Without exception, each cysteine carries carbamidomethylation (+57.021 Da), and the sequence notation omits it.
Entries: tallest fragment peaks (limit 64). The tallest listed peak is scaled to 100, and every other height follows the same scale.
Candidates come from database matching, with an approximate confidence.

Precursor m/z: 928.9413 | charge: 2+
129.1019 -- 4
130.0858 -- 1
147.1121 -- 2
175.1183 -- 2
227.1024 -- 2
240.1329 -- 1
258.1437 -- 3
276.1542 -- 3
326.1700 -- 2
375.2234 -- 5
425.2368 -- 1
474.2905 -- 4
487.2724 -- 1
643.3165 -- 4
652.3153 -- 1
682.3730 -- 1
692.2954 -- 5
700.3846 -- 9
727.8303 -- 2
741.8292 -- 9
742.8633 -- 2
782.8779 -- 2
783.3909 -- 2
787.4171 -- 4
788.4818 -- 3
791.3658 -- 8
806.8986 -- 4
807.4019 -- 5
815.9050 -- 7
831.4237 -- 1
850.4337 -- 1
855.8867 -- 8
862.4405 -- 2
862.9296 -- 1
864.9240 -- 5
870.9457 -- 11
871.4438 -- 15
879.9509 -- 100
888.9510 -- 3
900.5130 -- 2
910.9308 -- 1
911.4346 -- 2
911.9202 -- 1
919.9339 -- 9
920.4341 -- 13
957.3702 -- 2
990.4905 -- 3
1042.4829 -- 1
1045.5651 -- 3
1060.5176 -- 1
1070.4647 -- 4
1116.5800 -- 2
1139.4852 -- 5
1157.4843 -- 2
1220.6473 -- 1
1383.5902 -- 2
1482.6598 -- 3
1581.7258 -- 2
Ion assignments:
ion	m/z
y1	147.1121
y2	276.1542
y3	375.2234
y4	474.2905
y6	700.3846
y7	787.4171
y8	900.5130
y10	1116.5800
b4	487.2724
b8	957.3702
b9	1070.4647
b10	1157.4843
b12	1383.5902
b12++	692.2954
b13	1482.6598
b13++	741.8292
b14	1581.7258
b14++	791.3658
b15++	855.8867
y1-H2O	129.1019
y1-NH3	130.0858
y2-H2O	258.1437
y6-H2O	682.3730
b6-H3PO4	643.3165
b10-H2O	1139.4852
b15-H3PO4++	806.8986
parent-H3PO4++	879.9509
parent-H2O++	919.9339
parent-NH3++	920.4341
int(PE)	227.1024
int(PEV)	326.1700
int(PEVV)	425.2368
b15-H3PO4++ isotope	807.4019
Top candidate: SSRRSS(+79.97)SELSPEVVEK (possible, 45%); alternatively SSRRS(+79.97)SSELSPEVVEK (possible, 40%); alternatively SS(+79.97)RRSSSELSPEVVEK (unlikely, 5%)
Too few site-determining ions to place the modification firmly.
Organism: Mus musculus
Neutral mass: 1855.868 Da

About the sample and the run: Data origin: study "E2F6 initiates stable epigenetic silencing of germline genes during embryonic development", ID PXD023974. The sample analysed here came from Mus musculus. Sample conditions: strain: E14TG2a embryonic stem cells; material: nuclear extract; genotype: 3xHA-E2F6 expressing; treatment: anti-HA immunoprecipitation. Spectra were acquired on Q Exactive Plus.